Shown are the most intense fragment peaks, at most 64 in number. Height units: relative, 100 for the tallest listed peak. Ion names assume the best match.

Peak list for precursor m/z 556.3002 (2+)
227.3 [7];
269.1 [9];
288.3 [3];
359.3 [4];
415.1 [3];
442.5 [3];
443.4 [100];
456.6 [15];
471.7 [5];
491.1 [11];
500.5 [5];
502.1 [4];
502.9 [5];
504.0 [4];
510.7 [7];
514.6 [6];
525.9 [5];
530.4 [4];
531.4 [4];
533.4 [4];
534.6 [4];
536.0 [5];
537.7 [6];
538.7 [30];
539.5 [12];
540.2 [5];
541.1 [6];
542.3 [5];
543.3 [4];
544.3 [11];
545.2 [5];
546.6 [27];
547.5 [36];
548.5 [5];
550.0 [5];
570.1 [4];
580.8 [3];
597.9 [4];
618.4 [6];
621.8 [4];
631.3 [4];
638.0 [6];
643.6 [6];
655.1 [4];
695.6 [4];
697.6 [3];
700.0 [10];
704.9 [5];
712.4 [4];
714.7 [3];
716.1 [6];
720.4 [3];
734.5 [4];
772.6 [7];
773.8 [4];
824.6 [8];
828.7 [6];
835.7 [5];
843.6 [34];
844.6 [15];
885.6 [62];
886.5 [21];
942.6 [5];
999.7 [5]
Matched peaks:
y2 +LR 288.3
y4 +LE 530.4
y5 +L 643.6
y6 +E 772.6
y7 +A 843.6
y8^2 +H 491.1
b2 +MH 269.1
b6 695.6
b7 +E 824.6
precursor-18^2 547.5
y6 iso1 773.8
y7 iso1 844.6
First choice: MHAELLELR
Chance of being right: 90%
Other contenders: none found
Modifications: none
Chemical formula: C48H82N14O14S
Theoretical neutral mass: 1110.5856 Da
Mass error: +0.3 ppm
Matched intensity: 22%
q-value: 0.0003

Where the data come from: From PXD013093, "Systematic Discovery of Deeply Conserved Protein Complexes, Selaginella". The sample is from Selaginella moellendorffii. Sample conditions: run type: fraction series; material: green tissue; extract: native protein extract, size exclusion chromatography; fraction: SEC fraction 04. Protease: trypsin. These spectra were measured on Orbitrap Fusion Lumos. Fragments were measured at unit resolution, so match them within 0.5 m/z.